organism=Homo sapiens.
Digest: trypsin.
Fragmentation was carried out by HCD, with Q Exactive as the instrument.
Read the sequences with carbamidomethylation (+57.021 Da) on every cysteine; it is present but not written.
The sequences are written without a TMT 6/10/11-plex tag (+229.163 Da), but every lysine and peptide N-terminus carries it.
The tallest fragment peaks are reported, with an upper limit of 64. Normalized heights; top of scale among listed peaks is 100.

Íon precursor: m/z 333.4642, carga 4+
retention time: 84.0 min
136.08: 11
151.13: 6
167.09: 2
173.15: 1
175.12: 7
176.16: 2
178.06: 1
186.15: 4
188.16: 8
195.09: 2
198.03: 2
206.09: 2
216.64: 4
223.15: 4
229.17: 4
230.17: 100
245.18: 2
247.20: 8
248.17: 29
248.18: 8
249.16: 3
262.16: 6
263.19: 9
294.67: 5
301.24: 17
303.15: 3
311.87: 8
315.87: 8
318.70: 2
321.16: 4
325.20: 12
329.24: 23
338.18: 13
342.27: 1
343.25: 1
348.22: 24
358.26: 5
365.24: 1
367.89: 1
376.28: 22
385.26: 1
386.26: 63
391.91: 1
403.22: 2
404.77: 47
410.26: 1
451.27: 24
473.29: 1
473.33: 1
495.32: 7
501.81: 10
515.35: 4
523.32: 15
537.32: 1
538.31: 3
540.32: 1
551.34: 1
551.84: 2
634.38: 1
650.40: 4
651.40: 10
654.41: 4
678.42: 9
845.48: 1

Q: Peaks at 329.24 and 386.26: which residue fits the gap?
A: They sit 57.02 apart, and that matches glycine (G) (residue mass 57.02).

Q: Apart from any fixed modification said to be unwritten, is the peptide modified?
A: Negative.

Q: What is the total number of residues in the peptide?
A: Length: 7 residues.

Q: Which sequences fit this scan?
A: VGHIYRK
Estimated confidence: 0.99

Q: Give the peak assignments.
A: 136.08 (Y immonium), 167.09 (GH-CO internal), 195.09 (GH internal), 230.17 (cleaved tag), 262.16 (b3^2), 301.24 (a1), 315.87 (y5^3), 318.70 (b4^2), 329.24 (b1), 348.22 (y3^2), 358.26 (a2), 376.28 (y1), 386.26 (b2), 404.77 (y4^2), 473.29 (y5^2), 495.32 (a3), 501.81 (y6^2), 515.35 (y2-NH3), 523.32 (b3), 678.42 (y3-NH3)

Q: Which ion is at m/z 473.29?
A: mz=473.29; ion=y5^2; description=the last 5 residues (HIYRK), charge 2+

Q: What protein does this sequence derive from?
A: Polypeptide N-acetylgalactosaminyltransferase 10 (GALNT10, Q86SR1), residues 368 to 374 (other genes whose proteins hold it: 1).